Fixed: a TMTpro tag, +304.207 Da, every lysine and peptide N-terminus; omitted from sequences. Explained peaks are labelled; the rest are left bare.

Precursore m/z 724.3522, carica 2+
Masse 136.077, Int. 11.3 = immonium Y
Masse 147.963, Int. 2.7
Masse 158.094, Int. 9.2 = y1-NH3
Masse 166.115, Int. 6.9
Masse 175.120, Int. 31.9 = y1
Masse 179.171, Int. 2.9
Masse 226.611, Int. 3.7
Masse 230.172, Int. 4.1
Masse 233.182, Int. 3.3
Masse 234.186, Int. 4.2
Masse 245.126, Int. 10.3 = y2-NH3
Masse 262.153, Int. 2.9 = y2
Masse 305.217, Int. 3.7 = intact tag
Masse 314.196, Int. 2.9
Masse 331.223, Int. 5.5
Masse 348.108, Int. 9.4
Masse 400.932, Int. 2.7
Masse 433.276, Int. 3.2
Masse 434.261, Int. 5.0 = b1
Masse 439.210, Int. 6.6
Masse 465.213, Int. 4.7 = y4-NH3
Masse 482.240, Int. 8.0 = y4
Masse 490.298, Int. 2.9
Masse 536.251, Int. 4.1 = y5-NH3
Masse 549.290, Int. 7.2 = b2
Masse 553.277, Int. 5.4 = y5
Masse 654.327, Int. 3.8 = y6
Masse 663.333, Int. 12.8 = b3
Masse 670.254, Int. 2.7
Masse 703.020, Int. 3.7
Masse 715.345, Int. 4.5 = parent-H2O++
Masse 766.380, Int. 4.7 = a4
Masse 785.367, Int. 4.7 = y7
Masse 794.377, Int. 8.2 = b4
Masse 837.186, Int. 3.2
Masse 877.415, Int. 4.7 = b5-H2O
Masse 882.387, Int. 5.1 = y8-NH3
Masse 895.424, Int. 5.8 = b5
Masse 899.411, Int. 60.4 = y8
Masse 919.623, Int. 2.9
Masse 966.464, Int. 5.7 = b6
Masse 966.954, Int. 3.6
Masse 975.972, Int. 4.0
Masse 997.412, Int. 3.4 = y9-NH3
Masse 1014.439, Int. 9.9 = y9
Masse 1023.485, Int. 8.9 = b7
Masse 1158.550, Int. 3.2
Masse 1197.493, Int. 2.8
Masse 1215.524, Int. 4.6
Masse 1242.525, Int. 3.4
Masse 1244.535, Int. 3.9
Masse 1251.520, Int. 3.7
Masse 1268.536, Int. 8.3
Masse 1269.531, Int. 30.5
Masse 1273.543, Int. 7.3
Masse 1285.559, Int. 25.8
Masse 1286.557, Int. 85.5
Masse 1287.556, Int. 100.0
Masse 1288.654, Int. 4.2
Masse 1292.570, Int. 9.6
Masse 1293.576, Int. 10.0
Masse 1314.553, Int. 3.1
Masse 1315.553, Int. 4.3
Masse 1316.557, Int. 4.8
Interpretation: EDNMTAGYSR
Confidence in the match: 99%
Calculated monoisotopic mass: 1446.6734 Da
Error: +11.4 ppm
Protein's organism: Mus musculus
Residues whose order the peaks leave open: none

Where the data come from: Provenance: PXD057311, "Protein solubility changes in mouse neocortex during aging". Sample species: Mus musculus. The sample: run type: fraction series; material: neocortex; fraction: basic pH fraction 30. For digestion, trypsin was used. Mass spectrometer Orbitrap Exploris 480, fragmentation HCD.